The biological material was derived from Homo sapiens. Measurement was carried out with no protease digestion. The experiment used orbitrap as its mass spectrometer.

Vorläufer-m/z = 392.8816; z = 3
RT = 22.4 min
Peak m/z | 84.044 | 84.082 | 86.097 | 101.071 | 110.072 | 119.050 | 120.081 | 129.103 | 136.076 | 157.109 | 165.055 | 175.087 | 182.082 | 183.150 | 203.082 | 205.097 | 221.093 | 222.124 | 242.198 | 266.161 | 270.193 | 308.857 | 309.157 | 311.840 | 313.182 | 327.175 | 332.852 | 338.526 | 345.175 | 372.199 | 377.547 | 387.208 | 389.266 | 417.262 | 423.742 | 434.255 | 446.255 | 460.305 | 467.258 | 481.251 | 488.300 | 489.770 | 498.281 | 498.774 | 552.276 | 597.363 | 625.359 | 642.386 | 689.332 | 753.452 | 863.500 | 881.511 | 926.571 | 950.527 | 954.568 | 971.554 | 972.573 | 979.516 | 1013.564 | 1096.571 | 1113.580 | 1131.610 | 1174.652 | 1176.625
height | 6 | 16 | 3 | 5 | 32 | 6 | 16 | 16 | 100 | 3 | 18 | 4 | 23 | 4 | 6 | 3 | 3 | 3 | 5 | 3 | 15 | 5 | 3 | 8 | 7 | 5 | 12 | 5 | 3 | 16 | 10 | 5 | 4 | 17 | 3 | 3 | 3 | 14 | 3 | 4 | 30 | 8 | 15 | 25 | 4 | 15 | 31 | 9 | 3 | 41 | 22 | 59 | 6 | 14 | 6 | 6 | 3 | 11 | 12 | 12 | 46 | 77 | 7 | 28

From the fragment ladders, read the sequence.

The precursor at m/z 392.8816 with charge 3+ has a neutral mass of 1175.623 Da.

y series, C-terminal end first, starting from the mass of water plus a proton (19.018):
y1 182.082: +163.064 = Y
y ion 552.276: +370.194 = a gap that this step does not resolve
y ion 689.332: +137.056 = H
Step from the last y ion to MH+: 487.30 = a gap that this step does not resolve

Beginning at a proton (1.007), read the b ions from the N-terminus:
b2 270.193: +269.186 = a gap consistent with L/I + R
b3 417.262: +147.069 = F
b4 488.300: +71.038 = A
b5 625.359: +137.059 = H
b6 753.452: +128.093 = K
b7 881.511: +128.059 = Q
Difference between MH+ less water and the last b ion: 277.11 = a gap consistent with N + Y

Given the precursor mass, the b ion at 881.511 and the y ion at 182.082 break bonds that are 114.04 apart: N

Together the steps give [gap 269.186]FAHKQNY, with each open stretch written as its mass.

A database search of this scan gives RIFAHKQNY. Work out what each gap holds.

The gap of 269.186 is RI, calculated 269.185.
Whole peptide: calculated 1175.620 Da, measured 1175.623.

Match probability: 0.99
Explained peaks: y1 = 182.082 | y4 = 552.276 | y5 = 689.332 | y5^2+ = 345.175 | b2 = 270.193 | b3 = 417.262 | b4 = 488.300 | b5 = 625.359 | b5^2+ = 313.182 | b6 = 753.452 | b7 = 881.511 | b8^2+ = 498.281 | b7-18 = 863.500 | b8-17^2+ = 489.770 | a2 = 242.198 | a3 = 389.266 | a4 = 460.305 | a5 = 597.363 | p-17^3+ = 387.208 | p = 1176.625 | HK internal = 266.161 | imm(Q-17) = 84.044 | imm(K-17) = 84.082 | imm(L/I) = 86.097 | imm(Q) = 101.071 | imm(H) = 110.072 | imm(F) = 120.081 | imm(Y) = 136.076